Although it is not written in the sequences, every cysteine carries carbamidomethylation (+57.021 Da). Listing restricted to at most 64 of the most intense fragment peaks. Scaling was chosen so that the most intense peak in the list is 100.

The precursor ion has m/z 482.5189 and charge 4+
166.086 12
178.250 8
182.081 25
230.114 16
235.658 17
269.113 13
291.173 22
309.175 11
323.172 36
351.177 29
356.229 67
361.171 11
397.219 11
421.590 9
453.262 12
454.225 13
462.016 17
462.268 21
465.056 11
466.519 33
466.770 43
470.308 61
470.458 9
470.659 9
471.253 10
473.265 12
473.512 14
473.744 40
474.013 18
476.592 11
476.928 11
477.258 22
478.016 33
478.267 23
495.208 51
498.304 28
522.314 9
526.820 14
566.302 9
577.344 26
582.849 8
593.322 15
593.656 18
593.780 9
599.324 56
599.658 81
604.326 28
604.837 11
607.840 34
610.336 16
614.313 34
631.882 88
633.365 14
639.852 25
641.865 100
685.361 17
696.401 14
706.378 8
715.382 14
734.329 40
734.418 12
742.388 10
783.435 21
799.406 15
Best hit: VREIM(ox)ETNARLRPNVL, probability 0.90
Modifications: oxidation on M5
Calculated monoisotopic mass: 1926.0469 Da
Precursor error: -0.2 ppm
Share of listed intensity explained: 44%
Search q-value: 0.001
From protein: Coatomer subunit beta (CHLRE_04g217921v5, A0A2K3DTG4)
Neutral mass: 1926.046 Da
Order not shown by the fragments: V1-I4, N8-R10, L11-N14
Peak annotations:
166.086 12 unassigned
178.250 8 unassigned
182.081 25 unassigned
230.114 16 unassigned
235.658 17 unassigned
269.113 13 unassigned
291.173 22 y5-NH3++
309.175 11 unassigned
323.172 36 b5++
351.177 29 unassigned
356.229 67 y6++
361.171 11 unassigned
397.219 11 unassigned
421.590 9 unassigned
453.262 12 unassigned
454.225 13 unassigned
462.016 17 unassigned
462.268 21 unassigned
465.056 11 unassigned
466.519 33 parent-CH4SO++++
466.770 43 parent-CH4SO++++ isotope
470.308 61 a4
470.458 9 unassigned
470.659 9 unassigned
471.253 10 unassigned
473.265 12 unassigned
473.512 14 unassigned
473.744 40 unassigned
474.013 18 unassigned
476.592 11 unassigned
476.928 11 unassigned
477.258 22 y12+++
478.016 33 parent-H2O++++
478.267 23 parent-NH3++++
495.208 51 unassigned
498.304 28 b4
522.314 9 unassigned
526.820 14 y9++
566.302 9 b14+++
577.344 26 y10++
582.849 8 unassigned
593.322 15 unassigned
593.656 18 unassigned
593.780 9 unassigned
599.324 56 b15+++
599.658 81 b15+++ isotope
604.326 28 unassigned
604.837 11 unassigned
607.840 34 unassigned
610.336 16 unassigned
614.313 34 unassigned
631.882 88 unassigned
633.365 14 unassigned
639.852 25 unassigned
641.865 100 y11++
685.361 17 unassigned
696.401 14 unassigned
706.378 8 y12-H2O++
715.382 14 y12++
734.329 40 unassigned
734.418 12 unassigned
742.388 10 unassigned
783.435 21 unassigned
799.406 15 unassigned

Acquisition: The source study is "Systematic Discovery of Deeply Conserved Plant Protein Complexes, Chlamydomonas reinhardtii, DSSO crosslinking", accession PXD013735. In terms of species, the sample is from Chlamydomonas reinhardtii. Digestion: chymotrypsin. The peptide ions were fragmented by CID; the mass spectrometer was Orbitrap Fusion Lumos.